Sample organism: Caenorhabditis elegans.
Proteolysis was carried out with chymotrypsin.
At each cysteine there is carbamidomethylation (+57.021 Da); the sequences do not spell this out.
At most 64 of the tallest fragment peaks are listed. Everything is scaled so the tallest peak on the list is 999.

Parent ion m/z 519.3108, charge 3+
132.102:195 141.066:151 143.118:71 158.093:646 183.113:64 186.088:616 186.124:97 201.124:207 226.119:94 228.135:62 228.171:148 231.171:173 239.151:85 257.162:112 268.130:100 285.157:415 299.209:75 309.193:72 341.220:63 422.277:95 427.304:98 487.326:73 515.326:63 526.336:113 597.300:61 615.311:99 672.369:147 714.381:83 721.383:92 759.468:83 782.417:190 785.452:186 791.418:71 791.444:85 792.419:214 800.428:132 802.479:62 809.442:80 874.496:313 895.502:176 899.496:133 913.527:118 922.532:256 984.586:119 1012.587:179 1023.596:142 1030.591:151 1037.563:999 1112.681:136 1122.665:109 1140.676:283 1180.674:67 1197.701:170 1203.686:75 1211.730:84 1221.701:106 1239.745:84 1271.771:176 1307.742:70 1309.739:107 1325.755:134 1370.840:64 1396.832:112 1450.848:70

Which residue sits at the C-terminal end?
The residue is leucine or isoleucine (L/I).

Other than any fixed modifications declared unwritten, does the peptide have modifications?
No, there is none to report.

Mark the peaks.
132.102 y1 +L | 231.171 y2 +V | 487.326 y4 +KQ | 1030.591 y9 | 1271.771 y11 +KI | 1370.840 y12 +V | 186.088 b2 +NA | 285.157 b3 +V | 526.336 b5 +KI | 1197.701 b11 | 1325.755 b12 +Q | 341.220 y3-H2O | 1012.587 y9-H2O | 268.130 b3-NH3 | 1180.674 b11-NH3 | 1307.742 b12-H2O | 158.093 a2 | 257.162 a3 | 299.209 internal-AVK | 427.304 internal-KIGK

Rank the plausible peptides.
NAVKIGKTEQKQVL, probability 0.99